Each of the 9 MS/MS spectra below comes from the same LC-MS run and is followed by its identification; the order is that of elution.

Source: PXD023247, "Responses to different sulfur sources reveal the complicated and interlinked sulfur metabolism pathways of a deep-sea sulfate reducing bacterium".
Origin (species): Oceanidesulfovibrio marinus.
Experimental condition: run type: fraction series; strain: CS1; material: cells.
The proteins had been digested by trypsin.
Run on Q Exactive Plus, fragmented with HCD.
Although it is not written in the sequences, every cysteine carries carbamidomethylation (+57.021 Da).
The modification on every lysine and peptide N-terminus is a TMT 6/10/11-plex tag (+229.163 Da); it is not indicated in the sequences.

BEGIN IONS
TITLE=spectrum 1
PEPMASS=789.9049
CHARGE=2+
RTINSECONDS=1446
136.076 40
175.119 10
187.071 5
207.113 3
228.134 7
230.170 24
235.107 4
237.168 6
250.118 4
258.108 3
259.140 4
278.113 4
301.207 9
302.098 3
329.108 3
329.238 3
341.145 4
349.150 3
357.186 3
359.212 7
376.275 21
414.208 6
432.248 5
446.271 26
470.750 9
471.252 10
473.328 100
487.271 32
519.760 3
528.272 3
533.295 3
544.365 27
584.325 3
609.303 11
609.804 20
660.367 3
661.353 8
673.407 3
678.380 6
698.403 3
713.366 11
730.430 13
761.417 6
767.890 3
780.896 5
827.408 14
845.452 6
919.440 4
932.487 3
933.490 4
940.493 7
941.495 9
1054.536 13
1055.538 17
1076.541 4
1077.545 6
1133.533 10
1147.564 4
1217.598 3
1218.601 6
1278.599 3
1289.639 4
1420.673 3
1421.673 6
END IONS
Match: AMTQEEVDAVTR (0.99)
Intensity explained: 19%; Backbone bonds with an ion: 7 of 11; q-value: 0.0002
Matched peaks: 175.12 (y1); 446.27 (y4); 660.37 (y6); 1147.56 (y10); 1278.60 (y11); 301.21 (b1); 432.25 (b2); 533.30 (b3); 661.35 (b4); 919.44 (b6); 1133.53 (b8); 259.14 (y2-NH3); 780.90 (p-H2O^2); 230.17 (whole tag)
Looks chimeric with: EQPENLNYAGSSDGEAPK (3+), giving 376.28 (y1); 473.33 (y2); 487.27 (b2); 544.37 (y3); 584.33 (b3); 673.41 (y4); 713.37 (b4); 730.43 (y5); 827.41 (b5); 845.45 (y6); 932.49 (y7); 940.49 (b6); 1054.54 (b7); 1076.54 (y9); 1217.60 (b8)

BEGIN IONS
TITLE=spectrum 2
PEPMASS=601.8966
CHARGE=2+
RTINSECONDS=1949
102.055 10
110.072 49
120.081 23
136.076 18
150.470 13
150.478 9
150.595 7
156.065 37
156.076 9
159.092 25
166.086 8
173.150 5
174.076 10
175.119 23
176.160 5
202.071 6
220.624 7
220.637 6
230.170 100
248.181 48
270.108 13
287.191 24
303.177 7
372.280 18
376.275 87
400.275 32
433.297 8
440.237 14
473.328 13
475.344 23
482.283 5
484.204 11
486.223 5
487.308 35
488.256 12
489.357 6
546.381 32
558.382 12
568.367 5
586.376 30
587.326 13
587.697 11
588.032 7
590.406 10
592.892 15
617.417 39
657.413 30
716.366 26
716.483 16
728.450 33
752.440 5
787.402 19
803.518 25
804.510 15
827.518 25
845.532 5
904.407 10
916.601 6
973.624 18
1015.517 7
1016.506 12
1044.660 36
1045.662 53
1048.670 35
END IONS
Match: GLSVAAVK (0.99)
Intensity explained: 46%; Backbone bonds with an ion: 7 of 7; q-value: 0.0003; Species: Oceanidesulfovibrio marinus
Matched peaks: 376.28 (y1); 475.34 (y2); 546.38 (y3); 617.42 (y4); 716.48 (y5); 803.52 (y6); 916.60 (y7); 287.19 (b1); 400.28 (b2); 487.31 (b3); 586.38 (b4); 657.41 (b5); 728.45 (b6); 827.52 (b7); 568.37 (b4-H2O); 372.28 (a2); 558.38 (a4); 592.89 (p-H2O^2); 230.17 (whole tag)

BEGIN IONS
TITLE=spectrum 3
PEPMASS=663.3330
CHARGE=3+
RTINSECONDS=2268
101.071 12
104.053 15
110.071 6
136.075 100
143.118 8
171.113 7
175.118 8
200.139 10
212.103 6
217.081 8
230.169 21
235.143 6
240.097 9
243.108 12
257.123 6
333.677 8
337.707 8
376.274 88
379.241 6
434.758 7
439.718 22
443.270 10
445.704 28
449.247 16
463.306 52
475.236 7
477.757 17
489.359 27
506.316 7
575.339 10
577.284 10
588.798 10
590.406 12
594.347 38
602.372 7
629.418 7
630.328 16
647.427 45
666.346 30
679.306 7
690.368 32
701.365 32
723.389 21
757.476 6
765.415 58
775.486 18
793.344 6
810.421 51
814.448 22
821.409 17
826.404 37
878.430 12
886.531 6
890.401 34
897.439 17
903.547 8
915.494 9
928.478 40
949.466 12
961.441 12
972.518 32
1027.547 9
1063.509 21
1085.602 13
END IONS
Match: IYCVYVAPNEEM(ox)VR (0.99)
Intensity explained: 34%; Backbone bonds with an ion: 9 of 13; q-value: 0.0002; Species: Oceanidesulfovibrio marinus
Matched peaks: 175.12 (y1); 679.31 (y5); 793.34 (y6); 890.40 (y7); 445.70 (y7^2); 961.44 (y8); 506.32 (b2); 666.35 (b3); 765.42 (b4); 928.48 (b5); 1027.55 (b6); 826.40 (y7-CH4SO); 897.44 (y8-CH4SO); 104.05 (immonium M); 136.08 (immonium Y); 230.17 (whole tag)
Looks chimeric with: EVGDAITGIQQGTIK (3+), giving 376.27 (y1); 489.36 (y2); 590.41 (y3); 630.33 (b4); 647.43 (y4); 701.37 (b5); 775.49 (y5); 814.45 (b6); 903.55 (y6); 915.49 (b7); 972.52 (b8); 1085.60 (b9)

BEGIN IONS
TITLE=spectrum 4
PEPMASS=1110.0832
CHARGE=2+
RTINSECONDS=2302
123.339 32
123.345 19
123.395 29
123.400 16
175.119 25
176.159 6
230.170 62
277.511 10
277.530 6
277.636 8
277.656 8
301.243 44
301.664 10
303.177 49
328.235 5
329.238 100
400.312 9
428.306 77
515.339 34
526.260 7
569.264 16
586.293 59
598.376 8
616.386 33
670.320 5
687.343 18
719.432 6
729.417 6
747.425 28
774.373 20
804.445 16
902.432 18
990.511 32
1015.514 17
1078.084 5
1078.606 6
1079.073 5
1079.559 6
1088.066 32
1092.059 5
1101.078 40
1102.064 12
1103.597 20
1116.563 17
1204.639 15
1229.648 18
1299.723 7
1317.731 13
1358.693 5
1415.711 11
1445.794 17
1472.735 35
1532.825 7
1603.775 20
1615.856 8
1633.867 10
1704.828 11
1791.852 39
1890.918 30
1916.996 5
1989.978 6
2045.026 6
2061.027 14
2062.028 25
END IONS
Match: VVSTMGGELTLQSTPGEGAR (0.99)
Intensity explained: 79%; Backbone bonds with an ion: 16 of 19; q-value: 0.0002
Matched peaks: 175.12 (y1); 303.18 (y3); 586.29 (y6); 687.34 (y7); 774.37 (y8); 902.43 (y9); 1015.51 (y10); 1116.56 (y11); 1229.65 (y12); 1358.69 (y13); 1415.71 (y14); 1472.74 (y15); 1603.78 (y16); 1704.83 (y17); 1791.85 (y18); 1890.92 (y19); 329.24 (b1); 428.31 (b2); 515.34 (b3); 616.39 (b4); 747.43 (b5); 804.45 (b6); 990.51 (b8); 1103.60 (b9); 1204.64 (b10); 1317.73 (b11); 1445.79 (b12); 1532.83 (b13); 1633.87 (b14); 1917.00 (b17); 2045.03 (b19); 569.26 (y6-NH3); 670.32 (y7-NH3); 598.38 (b4-H2O); 729.42 (b5-H2O); 1299.72 (b11-H2O); 1615.86 (b14-H2O); 301.24 (a1); 400.31 (a2); 719.43 (a5); 1101.08 (p-H2O^2); 230.17 (whole tag)

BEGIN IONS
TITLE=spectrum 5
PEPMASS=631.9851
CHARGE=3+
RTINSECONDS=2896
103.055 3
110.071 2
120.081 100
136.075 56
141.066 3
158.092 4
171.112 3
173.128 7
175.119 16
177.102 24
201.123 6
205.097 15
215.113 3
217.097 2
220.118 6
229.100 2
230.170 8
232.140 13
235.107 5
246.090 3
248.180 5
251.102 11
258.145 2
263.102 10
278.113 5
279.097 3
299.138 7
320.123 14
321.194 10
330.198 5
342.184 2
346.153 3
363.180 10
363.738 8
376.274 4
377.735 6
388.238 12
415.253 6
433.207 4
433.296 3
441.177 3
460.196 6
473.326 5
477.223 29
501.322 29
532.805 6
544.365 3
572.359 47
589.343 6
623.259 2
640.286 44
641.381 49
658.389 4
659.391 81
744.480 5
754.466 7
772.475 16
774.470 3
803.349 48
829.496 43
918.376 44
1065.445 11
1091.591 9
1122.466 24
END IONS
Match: GTLASLGFDYYNMGR (0.99)
Intensity explained: 90%; Backbone bonds with an ion: 13 of 14; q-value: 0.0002
Matched peaks: 175.12 (y1); 232.14 (y2); 363.18 (y3); 477.22 (y4); 640.29 (y5); 803.35 (y6); 918.38 (y7); 1065.45 (y8); 1122.47 (y9); 388.24 (b2); 501.32 (b3); 572.36 (b4); 659.39 (b5); 772.48 (b6); 829.50 (b7); 1091.59 (b9); 158.09 (y1-NH3); 215.11 (y2-NH3); 346.15 (y3-NH3); 460.20 (y4-NH3); 623.26 (y5-NH3); 641.38 (b5-H2O); 754.47 (b6-H2O); 473.33 (a3); 544.37 (a4); 744.48 (a6); 171.11 (internal-LG); 173.13 (internal-SL-CO); 177.10 (internal-GF-CO); 201.12 (internal-SL); 205.10 (internal-GF); 235.11 (internal-FD-CO); 246.09 (internal-NM); 251.10 (internal-DY-CO); 258.15 (internal-SLG); 263.10 (internal-FD); 278.11 (internal-YN); 279.10 (internal-DY); 320.12 (internal-GFD); 433.21 (internal-LGFD); 441.18 (internal-YYN); 120.08 (immonium F); 136.08 (immonium Y); 230.17 (whole tag)

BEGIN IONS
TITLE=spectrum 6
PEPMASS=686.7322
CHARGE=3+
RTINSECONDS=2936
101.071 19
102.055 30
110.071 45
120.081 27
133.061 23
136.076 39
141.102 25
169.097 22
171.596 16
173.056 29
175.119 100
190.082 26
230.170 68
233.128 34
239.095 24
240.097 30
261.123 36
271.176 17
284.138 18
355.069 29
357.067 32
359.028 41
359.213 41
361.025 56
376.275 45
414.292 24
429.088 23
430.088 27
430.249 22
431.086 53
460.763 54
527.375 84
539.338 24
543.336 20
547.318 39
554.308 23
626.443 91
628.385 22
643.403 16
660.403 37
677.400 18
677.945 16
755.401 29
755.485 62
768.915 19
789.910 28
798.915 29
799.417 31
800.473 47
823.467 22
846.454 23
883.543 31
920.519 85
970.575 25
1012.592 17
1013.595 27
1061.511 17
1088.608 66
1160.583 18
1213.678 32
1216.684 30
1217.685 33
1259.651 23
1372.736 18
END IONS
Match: ALLVEQSPAPYITITGR (0.99)
Intensity explained: 40%; Backbone bonds with an ion: 11 of 16; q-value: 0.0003
Matched peaks: 175.12 (y1); 547.32 (y5); 660.40 (y6); 823.47 (y7); 920.52 (y8); 460.76 (y8^2); 1088.61 (y10); 414.29 (b2); 527.38 (b3); 626.44 (b4); 755.49 (b5); 883.54 (b6); 970.58 (b7); 101.07 (immonium Q); 102.06 (immonium E); 136.08 (immonium Y); 230.17 (whole tag)

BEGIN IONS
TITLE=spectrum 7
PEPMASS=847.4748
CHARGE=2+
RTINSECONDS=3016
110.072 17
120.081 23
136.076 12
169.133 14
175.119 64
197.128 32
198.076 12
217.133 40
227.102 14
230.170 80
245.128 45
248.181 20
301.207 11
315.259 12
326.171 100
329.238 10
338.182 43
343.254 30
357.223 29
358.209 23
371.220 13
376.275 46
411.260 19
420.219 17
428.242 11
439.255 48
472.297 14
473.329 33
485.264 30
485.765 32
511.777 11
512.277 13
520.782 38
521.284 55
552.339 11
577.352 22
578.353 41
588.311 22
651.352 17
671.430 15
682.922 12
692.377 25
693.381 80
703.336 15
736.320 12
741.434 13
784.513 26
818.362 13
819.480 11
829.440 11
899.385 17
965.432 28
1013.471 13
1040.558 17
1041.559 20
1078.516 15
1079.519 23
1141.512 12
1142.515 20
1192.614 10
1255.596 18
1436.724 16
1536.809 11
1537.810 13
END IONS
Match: LESSLQNILEYR (0.90)
Intensity explained: 17%; Backbone bonds with an ion: 4 of 11; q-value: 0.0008; Species: Oceanidesulfovibrio marinus
Matched peaks: 175.12 (y1); 338.18 (y2); 343.25 (b1); 472.30 (b2); 741.43 (b5-H2O); 315.26 (a1); 136.08 (immonium Y); 230.17 (whole tag)

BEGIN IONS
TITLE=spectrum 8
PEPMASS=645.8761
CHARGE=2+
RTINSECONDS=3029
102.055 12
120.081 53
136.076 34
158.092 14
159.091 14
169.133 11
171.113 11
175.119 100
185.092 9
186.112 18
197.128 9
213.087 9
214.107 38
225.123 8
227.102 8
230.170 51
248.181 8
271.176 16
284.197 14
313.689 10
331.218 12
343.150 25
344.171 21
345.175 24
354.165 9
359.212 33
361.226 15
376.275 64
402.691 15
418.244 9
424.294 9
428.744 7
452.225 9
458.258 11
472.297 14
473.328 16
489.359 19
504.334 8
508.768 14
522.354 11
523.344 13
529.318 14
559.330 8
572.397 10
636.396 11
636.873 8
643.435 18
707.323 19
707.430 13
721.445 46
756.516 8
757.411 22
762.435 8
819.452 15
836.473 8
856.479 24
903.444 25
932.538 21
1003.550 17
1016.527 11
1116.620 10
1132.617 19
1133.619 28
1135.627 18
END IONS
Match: ELGPMVFLR (0.99)
Intensity explained: 38%; Backbone bonds with an ion: 7 of 8; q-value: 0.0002; Species: Oceanidesulfovibrio marinus
Matched peaks: 175.12 (y1); 762.44 (y6); 819.45 (y7); 932.54 (y8); 359.21 (b1); 472.30 (b2); 529.32 (b3); 757.41 (b5); 856.48 (b6); 1003.55 (b7); 158.09 (y1-NH3); 271.18 (y2-NH3); 418.24 (y3-NH3); 458.26 (y8-NH3^2); 331.22 (a1); 636.87 (p-H2O^2); 102.06 (immonium E); 120.08 (immonium F); 230.17 (whole tag)

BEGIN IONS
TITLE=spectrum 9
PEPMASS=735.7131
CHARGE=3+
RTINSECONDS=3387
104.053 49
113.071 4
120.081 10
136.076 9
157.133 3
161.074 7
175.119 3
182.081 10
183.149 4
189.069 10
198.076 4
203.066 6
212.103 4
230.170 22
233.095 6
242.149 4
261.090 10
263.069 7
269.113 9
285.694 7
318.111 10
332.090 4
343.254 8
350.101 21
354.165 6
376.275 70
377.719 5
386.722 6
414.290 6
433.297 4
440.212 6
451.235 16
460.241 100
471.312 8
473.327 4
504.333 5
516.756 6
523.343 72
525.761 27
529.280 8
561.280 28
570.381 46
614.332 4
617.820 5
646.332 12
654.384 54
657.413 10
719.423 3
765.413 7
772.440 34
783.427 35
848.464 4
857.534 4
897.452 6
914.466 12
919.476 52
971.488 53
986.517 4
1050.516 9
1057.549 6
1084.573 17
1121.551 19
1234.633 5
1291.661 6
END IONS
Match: IAGVSDM(ox)MALGMEMFK (0.99)
Intensity explained: 69%; Backbone bonds with an ion: 15 of 15; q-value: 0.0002; Species: Oceanidesulfovibrio marinus
Matched peaks: 376.28 (y1); 523.34 (y2); 654.38 (y3); 783.43 (y4); 914.47 (y5); 971.49 (y6); 1084.57 (y7); 343.25 (b1); 414.29 (b2); 471.31 (b3); 570.38 (b4); 657.41 (b5); 772.44 (b6); 919.48 (b7); 1050.52 (b8); 1121.55 (b9); 1234.63 (b10); 1291.66 (b11); 765.41 (y4-H2O); 986.52 (b8-CH4SO); 1057.55 (b9-CH4SO); 161.07 (internal-GM-CO); 189.07 (internal-GM); 203.07 (internal-SD); 233.10 (internal-ME-CO); 242.15 (internal-ALG); 261.09 (internal-ME); 263.07 (internal-DM(ox)); 318.11 (internal-GME); 332.09 (internal-SDM(ox)-H2O); 350.10 (internal-SDM(ox)); 104.05 (immonium M); 120.08 (immonium F); 230.17 (whole tag)